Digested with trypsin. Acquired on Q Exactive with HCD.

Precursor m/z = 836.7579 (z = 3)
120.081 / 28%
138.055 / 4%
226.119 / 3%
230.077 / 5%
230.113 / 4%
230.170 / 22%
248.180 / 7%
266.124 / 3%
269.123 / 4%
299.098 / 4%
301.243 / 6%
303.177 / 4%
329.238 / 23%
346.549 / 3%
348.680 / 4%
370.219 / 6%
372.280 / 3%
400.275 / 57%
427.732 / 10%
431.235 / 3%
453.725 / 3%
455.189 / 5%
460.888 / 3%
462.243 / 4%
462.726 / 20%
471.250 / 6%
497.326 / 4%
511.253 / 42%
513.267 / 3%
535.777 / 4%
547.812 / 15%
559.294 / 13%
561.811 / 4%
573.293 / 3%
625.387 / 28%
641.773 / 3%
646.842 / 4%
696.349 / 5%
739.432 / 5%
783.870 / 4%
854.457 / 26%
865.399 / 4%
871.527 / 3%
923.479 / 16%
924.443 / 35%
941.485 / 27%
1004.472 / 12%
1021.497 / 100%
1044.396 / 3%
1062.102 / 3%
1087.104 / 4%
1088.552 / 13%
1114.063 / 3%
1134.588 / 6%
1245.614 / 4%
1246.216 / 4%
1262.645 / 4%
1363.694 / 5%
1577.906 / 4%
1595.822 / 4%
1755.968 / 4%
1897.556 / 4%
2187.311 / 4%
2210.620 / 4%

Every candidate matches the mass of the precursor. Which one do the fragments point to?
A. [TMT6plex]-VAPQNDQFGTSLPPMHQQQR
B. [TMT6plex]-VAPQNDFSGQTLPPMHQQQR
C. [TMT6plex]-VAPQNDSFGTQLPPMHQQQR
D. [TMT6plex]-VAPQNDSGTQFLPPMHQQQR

Answer: C

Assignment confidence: very high, 99%
Marked peaks:
- 120.08: imm. F
- 226.12: int. PQ
- 230.08: int. ND
- 230.11: int. TQ
- 230.17: intact tag
- 266.12: int. HQ
- 301.24: a1
- 303.18: y2
- 329.24: b1
- 348.68: y5^2
- 372.28: a2
- 400.28: b2
- 431.24: y3
- 455.19: int. PQND
- 462.73: y7^2
- 497.33: b3
- 511.25: y8^2
- 559.29: y4
- 625.39: b4
- 696.35: y5
- 739.43: b5
- 854.46: b6
- 923.48: b7-H2O
- 924.44: y7
- 941.49: b7
- 1004.47: y8-NH3
- 1021.50: y8
- 1088.55: b8
- 1134.59: y9
- 1245.61: y10-NH3
- 1262.65: y10
- 1363.69: y11